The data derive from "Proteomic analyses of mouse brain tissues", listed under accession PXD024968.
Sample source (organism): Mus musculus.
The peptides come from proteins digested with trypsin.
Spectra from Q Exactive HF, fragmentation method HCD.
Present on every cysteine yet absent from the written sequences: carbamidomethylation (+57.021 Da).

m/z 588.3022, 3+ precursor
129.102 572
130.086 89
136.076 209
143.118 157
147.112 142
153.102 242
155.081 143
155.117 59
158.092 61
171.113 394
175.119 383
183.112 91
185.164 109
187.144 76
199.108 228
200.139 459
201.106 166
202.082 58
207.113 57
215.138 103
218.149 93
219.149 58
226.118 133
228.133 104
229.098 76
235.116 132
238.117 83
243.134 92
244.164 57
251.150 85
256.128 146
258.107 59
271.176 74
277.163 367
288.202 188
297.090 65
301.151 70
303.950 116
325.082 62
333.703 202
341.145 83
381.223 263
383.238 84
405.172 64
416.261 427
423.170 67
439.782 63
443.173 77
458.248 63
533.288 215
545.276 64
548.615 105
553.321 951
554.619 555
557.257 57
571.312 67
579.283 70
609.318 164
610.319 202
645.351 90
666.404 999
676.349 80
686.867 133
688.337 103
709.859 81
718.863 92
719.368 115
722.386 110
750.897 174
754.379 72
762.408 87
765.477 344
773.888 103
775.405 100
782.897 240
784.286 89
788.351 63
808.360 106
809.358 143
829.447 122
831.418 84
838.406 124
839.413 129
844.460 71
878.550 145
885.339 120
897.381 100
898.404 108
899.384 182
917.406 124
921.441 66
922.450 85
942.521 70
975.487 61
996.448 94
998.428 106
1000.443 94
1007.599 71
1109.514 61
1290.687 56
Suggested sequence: TPGAM[Oxidation]EH[Oxidation]ELVLHQLR (leaning)
Interpreted peaks: y1 at 175.119, y2 at 288.202, y3 at 416.261, y4 at 553.321, y4++ at 277.163, y5 at 666.404, y5++ at 333.703, y6 at 765.477, y6++ at 383.238, y7 at 878.550, y7++ at 439.782, y8 at 1007.599, y10++ at 645.351, y11++ at 718.863, y12++ at 754.379, y13++ at 782.897, y14++ at 831.418, y14+++ at 554.619, b2 at 199.108, b3 at 256.128, b8 at 885.339, b8++ at 443.173, b9 at 998.428, y1-NH3 at 158.092, y2-NH3 at 271.176, y11-CH4SO++ at 686.867, y11-H2O++ at 709.859, y12-CH4SO++ at 722.386, y13-CH4SO++ at 750.897, y13-H2O++ at 773.888, b3-H2O at 238.117, a2 at 171.113, a3 at 228.133, PG internal at 155.081, EL-CO internal at 215.138, PGA internal at 226.118, EL internal at 243.134, LH internal at 251.150, y11++ isotope at 719.368